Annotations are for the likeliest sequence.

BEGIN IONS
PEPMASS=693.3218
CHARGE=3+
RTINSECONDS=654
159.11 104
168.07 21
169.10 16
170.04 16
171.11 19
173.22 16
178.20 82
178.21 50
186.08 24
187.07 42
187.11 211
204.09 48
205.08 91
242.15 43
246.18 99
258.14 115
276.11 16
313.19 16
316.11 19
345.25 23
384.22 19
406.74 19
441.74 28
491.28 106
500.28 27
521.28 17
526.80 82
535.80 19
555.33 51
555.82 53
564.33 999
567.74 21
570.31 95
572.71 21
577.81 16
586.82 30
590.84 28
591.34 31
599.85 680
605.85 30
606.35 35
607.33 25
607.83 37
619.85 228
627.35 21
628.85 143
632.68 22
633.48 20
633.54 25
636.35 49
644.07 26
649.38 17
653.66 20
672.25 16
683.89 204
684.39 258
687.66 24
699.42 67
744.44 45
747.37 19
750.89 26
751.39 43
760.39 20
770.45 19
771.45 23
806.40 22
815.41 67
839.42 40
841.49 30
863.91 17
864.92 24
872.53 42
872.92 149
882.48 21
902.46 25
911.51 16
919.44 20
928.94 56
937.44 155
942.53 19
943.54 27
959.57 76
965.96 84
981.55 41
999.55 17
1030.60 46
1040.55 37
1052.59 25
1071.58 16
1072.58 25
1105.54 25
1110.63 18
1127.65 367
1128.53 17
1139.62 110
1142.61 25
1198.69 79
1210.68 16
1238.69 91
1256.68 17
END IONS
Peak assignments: 205.08 -> y2 +GE; 406.74 -> b7^2+; 1071.58 -> b10 +GTT; 586.82 -> b11^2+ +T; 636.35 -> b12^2+ +V; 750.89 -> b14^2+ +DN; 815.41 -> b15^2+ +E; 872.92 -> b16^2+ +D; 937.44 -> b17^2+ +E; 965.96 -> b18^2+ +G; 187.07 -> y2-H2O; 316.11 -> y3-H2O; 577.81 -> b11-H2O^2+; 627.35 -> b12-H2O^2+; 806.40 -> b15-H2O^2+; 863.91 -> b16-H2O^2+; 928.94 -> b17-NH3^2+; 751.39 -> b14^2+ M+1
Putative peptide: KKKTNPDGTTTVDNEDEGE
Probability: 90%
Mods: none
Elemental formula: C83H136N24O38
Mass error: -0.6 ppm
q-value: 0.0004
Organism: Physcomitrium patens
Observed mass: 2076.944 Da

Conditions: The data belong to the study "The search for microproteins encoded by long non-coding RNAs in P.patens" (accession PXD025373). The biological material was derived from Physcomitrium patens. Recorded for this sample: material: gametophore; extract: endogenous peptides. Measurement was carried out with no protease digestion. Tandem mass spectra were obtained on Q Exactive HF by means of HCD fragmentation.